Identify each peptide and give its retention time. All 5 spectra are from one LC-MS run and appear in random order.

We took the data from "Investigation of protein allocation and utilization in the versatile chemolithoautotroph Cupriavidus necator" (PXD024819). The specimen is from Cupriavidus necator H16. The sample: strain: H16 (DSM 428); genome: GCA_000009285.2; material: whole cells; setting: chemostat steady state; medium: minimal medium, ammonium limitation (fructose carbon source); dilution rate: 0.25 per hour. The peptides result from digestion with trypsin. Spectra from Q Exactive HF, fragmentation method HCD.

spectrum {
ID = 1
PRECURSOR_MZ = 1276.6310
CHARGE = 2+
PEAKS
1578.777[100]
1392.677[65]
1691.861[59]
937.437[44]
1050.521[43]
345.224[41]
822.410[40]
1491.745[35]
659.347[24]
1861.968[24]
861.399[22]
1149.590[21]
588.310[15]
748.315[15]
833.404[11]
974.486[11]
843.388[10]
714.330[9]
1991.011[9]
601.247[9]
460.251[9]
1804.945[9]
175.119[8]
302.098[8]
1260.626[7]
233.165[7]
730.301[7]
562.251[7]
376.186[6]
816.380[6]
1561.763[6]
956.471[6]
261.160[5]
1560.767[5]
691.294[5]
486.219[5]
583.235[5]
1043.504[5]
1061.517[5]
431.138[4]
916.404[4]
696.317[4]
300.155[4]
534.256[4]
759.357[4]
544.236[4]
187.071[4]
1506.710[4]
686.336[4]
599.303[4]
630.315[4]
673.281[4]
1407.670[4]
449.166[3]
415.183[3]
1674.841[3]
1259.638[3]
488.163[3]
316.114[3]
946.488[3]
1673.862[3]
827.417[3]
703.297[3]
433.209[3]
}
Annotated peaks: y1 (175.119), y3 (345.224), y4 (460.251), y5 (588.310), y6 (659.347), y7 (822.410), y8 (937.437), y9 (1050.521), y10 (1149.590), y12 (1392.677), y13 (1491.745), y14 (1578.777), y15 (1691.861), y16 (1804.945), y17 (1861.968), y18 (1991.011), b2 (261.160), b3 (376.186), b4 (433.209), b5 (562.251), b6 (691.294), b7 (748.315), b8 (861.399), b9 (974.486), b10 (1061.517), y11-H2O (1259.638), y11-NH3 (1260.626), y14-H2O (1560.767), y14-NH3 (1561.763), y15-H2O (1673.862), y15-NH3 (1674.841), b5-H2O (544.236), b6-H2O (673.281), b7-H2O (730.301), b8-H2O (843.388), b9-H2O (956.471), b10-H2O (1043.504), a2 (233.165), a5 (534.256), a8 (833.404), a9 (946.488), internal-GE (187.071), internal-EGL (300.155), internal-N[Deamidated]GE (302.098), internal-GEE (316.114), internal-LN[Deamidated]GE (415.183), internal-N[Deamidated]GEE (431.138)
Hits: {"FLN[Deamidated]GEEGLLSVDQVIDYAQDGLR": "near certain"}
tR = 71.7 min

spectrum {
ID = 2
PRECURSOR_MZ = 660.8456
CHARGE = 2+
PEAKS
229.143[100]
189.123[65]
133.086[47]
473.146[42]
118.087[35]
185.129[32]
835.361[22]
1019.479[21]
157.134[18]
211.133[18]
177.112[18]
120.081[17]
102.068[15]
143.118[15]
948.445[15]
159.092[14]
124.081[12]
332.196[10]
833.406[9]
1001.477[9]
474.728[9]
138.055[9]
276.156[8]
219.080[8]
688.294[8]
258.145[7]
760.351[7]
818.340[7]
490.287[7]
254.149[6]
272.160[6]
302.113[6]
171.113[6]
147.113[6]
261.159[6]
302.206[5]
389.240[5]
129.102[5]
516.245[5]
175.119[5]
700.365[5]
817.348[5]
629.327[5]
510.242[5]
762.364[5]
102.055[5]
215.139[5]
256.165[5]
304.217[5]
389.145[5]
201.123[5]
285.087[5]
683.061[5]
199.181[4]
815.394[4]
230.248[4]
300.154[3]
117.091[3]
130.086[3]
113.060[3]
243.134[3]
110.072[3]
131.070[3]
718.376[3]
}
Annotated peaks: y1 (118.087), y2 (189.123), y3 (302.206), b2 (302.113), b3 (389.145), b6 (688.294), b7 (835.361), b8 (948.445), b9 (1019.479), y2-H2O (171.113), b7-H2O (817.348), b9-H2O (1001.477), internal-ALA (256.165), internal-SLG (258.145), internal-LGE (300.154), internal-FLA (332.196), immonium E (102.055), immonium F (120.081), immonium W (159.092)
Hits: {"WDSLGEFLALAV": "near certain"}
tR = 86.2 min

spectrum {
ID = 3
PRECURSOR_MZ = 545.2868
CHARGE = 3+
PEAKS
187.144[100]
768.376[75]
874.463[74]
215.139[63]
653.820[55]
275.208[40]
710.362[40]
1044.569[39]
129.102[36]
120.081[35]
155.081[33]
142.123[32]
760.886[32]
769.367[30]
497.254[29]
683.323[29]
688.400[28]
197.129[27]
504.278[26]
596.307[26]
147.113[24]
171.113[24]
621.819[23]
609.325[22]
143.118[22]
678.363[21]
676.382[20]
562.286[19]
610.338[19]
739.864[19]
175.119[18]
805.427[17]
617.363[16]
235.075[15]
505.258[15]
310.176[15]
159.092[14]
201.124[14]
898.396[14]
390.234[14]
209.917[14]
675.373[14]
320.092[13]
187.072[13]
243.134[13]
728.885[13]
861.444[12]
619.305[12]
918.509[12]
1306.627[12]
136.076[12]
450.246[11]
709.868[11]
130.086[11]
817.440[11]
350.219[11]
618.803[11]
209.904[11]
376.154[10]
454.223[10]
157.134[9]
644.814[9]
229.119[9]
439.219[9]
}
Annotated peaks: y1 (147.113), y2 (275.208), y3 (390.234), y4 (504.278), y5 (617.363), y6 (688.400), y7 (817.440), y8 (874.463), y10 (1044.569), y11++ (596.307), y12 (1306.627), y12++ (653.820), y13++ (710.362), y14++ (760.886), b2 (215.139), y1-H2O (129.102), y1-NH3 (130.086), y12-CH4SO++ (621.819), y12-H2O++ (644.814), y13-CH4SO++ (678.363), y14-CH4SO++ (728.885), b2-H2O (197.129), a2 (187.144), internal-GL-CO (143.118), internal-GL (171.113), internal-GE (187.072), internal-LN[Deamidated]-CO (201.124), internal-LN[Deamidated] (229.119), internal-N[Deamidated]M[Oxidation]G (320.092), internal-LN[Deamidated]M[Oxidation] (376.154)
Hits: {"ITLN[Deamidated]M[Oxidation]GLGEAINDKK": "near certain"}
tR = 36.5 min

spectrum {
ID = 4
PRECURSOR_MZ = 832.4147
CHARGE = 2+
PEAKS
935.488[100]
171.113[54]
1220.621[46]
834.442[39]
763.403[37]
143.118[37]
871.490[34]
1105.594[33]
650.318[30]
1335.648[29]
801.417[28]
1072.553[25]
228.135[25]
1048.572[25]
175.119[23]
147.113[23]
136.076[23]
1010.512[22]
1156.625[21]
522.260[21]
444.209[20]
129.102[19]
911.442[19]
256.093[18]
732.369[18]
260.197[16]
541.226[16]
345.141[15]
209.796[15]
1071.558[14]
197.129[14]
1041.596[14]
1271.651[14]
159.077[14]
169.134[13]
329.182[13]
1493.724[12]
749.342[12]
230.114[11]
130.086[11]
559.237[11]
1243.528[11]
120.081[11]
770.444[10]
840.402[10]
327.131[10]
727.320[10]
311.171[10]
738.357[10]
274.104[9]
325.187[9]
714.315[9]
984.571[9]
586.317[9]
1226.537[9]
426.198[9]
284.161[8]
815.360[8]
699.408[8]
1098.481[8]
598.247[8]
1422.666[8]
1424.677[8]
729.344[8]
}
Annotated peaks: y1 (147.113), y2 (260.197), y4 (522.260), y5 (650.318), y6 (763.403), y7 (834.442), y8 (935.488), y9 (1048.572), y10 (1105.594), y11 (1220.621), y12 (1335.648), y14 (1493.724), b2 (171.113), b3 (228.135), b4 (329.182), b5 (444.209), b6 (559.237), b8 (729.344), y1-H2O (129.102), y1-NH3 (130.086), y5-CH4SO (586.317), y6-CH4SO (699.408), y7-CH4SO (770.444), y8-CH4SO (871.490), y9-CH4SO (984.571), y10-CH4SO (1041.596), y11-CH4SO (1156.625), y12-CH4SO (1271.651), y14-H2O++ (738.357), b4-H2O (311.171), b5-H2O (426.198), b6-H2O (541.226), b7-H2O (598.247), a2 (143.118), internal-GT (159.077), internal-AGT (230.114), internal-GTD-H2O (256.093), internal-GTD (274.104), internal-AGTD (345.141)
Hits: {"VAGTDN[Deamidated]GITALQM[Oxidation]DIK": "near certain"}
tR = 44.3 min

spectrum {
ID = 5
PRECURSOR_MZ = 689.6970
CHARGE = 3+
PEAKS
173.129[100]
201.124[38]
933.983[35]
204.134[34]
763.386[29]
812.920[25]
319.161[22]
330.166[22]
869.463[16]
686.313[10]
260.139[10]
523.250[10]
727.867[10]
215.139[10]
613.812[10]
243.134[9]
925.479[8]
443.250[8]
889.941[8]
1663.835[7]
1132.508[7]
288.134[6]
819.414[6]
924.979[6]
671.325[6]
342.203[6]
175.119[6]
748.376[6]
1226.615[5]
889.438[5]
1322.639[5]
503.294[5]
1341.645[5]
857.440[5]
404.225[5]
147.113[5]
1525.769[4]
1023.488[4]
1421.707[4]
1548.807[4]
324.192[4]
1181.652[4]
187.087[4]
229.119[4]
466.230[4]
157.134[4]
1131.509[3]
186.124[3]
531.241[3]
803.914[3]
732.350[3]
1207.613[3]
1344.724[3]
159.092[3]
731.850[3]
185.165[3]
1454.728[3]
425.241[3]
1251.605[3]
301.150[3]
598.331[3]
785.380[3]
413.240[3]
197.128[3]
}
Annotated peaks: y1 (147.113), y2 (204.134), y3 (319.161), y4 (466.230), y5 (523.250), y6 (686.313), y7 (785.380), y11 (1226.615), y11++ (613.812), y12 (1341.645), y12++ (671.325), y13 (1454.728), y13++ (727.867), y14 (1525.769), y14++ (763.386), y15++ (812.920), y16++ (869.463), y17++ (933.983), b2 (201.124), b3 (330.166), b4 (443.250), y2-H2O (186.124), y3-H2O (301.150), y15-H2O++ (803.914), y17-H2O++ (924.979), b4-H2O (425.241), a2 (173.129), internal-EL-CO (215.139), internal-VE (229.119), internal-EL (243.134), internal-VEL-H2O (324.192), internal-VEL (342.203), internal-ELVA (413.240), y17-H2O++ iso1 (925.479)
Hits: {"TVELVALDGDRIVYGFN[Deamidated]GK": "near certain"}
tR = 53.4 min